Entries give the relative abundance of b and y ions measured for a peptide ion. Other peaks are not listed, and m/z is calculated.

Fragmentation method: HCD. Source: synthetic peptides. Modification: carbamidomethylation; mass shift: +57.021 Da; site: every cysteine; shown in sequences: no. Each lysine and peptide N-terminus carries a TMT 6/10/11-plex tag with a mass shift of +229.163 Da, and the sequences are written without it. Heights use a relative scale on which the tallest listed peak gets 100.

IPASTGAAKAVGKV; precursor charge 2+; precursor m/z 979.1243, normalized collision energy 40
-----
343.25  100 <b1>
440.31  5 <b2>
475.34  5 <y2>
511.34  6 <b3>
532.37  27 <y3>
565.89  2 <y7(2+)>
598.38  5 <b4>
628.39  5 <b9(2+)>
629.92  3 <y9(2+)>
631.43  13 <y4>
663.91  3 <b10(2+)>
680.44  2 <y10(2+)>
699.42  3 <b5>
702.47  14 <y5>
713.45  2 <b11(2+)>
723.96  3 <y11(2+)>
756.45  3 <b6>
759.47  2 <y12(2+)>
808.00  40 <y13(2+)>
827.48  6 <b7>
898.52  5 <b8>
920.58  2 <b13(2+)>
1059.73  8 <y6>
1130.77  7 <y7>
1255.78  5 <b9>
1258.82  6 <y9>
1326.81  5 <b10>
1359.87  4 <y10>
1425.88  2 <b11>
1446.90  5 <y11>
1517.94  2 <y12>
1614.99  23 <y13>
-----

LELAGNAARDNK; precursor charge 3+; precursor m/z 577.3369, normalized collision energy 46
-----
343.25  43 <b1>
376.28  64 <y1>
472.30  100 <b2>
490.32  54 <y2>
563.33  3 <b9(2+)>
573.31  3 <y9(2+)>
585.38  60 <b3>
605.35  32 <y3>
620.85  9 <b10(2+)>
629.86  11 <y10(2+)>
656.42  35 <b4>
694.38  6 <y11(2+)>
713.44  32 <b5>
827.48  25 <b6>
898.52  7 <b7>
969.56  3 <b8>
1145.62  7 <y9>
-----

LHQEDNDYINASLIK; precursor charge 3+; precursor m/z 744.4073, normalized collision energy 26
-----
343.25  1 <b1>
369.21  2 <b4(2+)>
376.28  39 <y1>
426.72  3 <b5(2+)>
480.31  4 <b2>
483.75  5 <b6(2+)>
489.36  61 <y2>
541.26  100 <b7(2+)>
602.44  27 <y3>
608.37  2 <b3>
622.79  76 <b8(2+)>
679.33  28 <b9(2+)>
689.48  47 <y4>
736.35  38 <b10(2+)>
760.51  18 <y5>
771.87  39 <b11(2+)>
815.39  7 <b12(2+)>
852.44  3 <b5>
874.56  33 <y6>
966.48  2 <b6>
987.64  6 <y7>
1081.51  7 <b7>
1244.57  8 <b8>
1357.66  5 <b9>
-----

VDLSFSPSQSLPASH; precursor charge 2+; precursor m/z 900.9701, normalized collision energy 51
-----
156.08  82 <y1>
243.11  29 <y2>
314.15  7 <y3>
329.24  20 <b1>
411.20  4 <y4>
444.27  100 <b2>
557.35  25 <b3>
644.38  31 <b4>
791.45  8 <b5>
878.48  5 <b6>
-----